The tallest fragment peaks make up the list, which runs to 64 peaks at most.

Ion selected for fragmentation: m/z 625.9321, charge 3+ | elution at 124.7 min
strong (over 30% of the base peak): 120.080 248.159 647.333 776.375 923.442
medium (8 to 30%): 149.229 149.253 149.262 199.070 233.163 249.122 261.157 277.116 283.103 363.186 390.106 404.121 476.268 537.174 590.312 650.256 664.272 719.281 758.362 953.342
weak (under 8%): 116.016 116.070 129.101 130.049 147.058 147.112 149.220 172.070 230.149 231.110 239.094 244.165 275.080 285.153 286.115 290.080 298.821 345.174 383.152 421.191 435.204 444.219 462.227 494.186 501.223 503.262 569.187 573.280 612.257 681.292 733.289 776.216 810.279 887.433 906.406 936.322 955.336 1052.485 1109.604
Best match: IFC[+71.0371]NDC[+57.0215]EFEGNLDTK
Assignment confidence: 90%
Mods: propionamide on C3 and carbamidomethylation on C6; Theoretical neutral mass: 1874.7815 Da; Intensity explained: 73%; Bond coverage: 12 of 14; Protein: Hydrogenase maturation factor HypA (hypA, Q6M0H0); Organism: Methanococcus maripaludis
Peak assignments: 116.070 [y2-NH3(2+)], 120.080 [Imm-F], 129.101 [y1-H2O], 147.112 [y1], 172.070 [internal GN], 230.149 [y2-H2O], 233.163 [a2], 248.159 [y2], 249.122 [internal EF-CO], 261.157 [b2], 277.116 [internal EF], 285.153 [internal GNL], 290.080 [internal C[+57.0215]E], 345.174 [y3-H2O], 363.186 [y3], 390.106 [internal NDC[+57.0215]], 404.121 [internal C[+71.0371]ND], 435.204 [b3], 462.227 [y8(2+)], 476.268 [y4], 573.280 [y5-NH3], 590.312 [y5], 647.333 [y6], 664.272 [b5], 758.362 [y7-H2O], 776.375 [y7], 923.442 [y8], 936.322 [b7-NH3], 953.342 [b7], 1052.485 [y9]

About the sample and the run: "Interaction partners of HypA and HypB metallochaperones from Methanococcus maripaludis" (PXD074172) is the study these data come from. Organism: Methanococcus maripaludis. Sample conditions: material: Strep-Tactin affinity-purified protein complexes. Protein cleavage by trypsin. Instrument used: Orbitrap Fusion Lumos.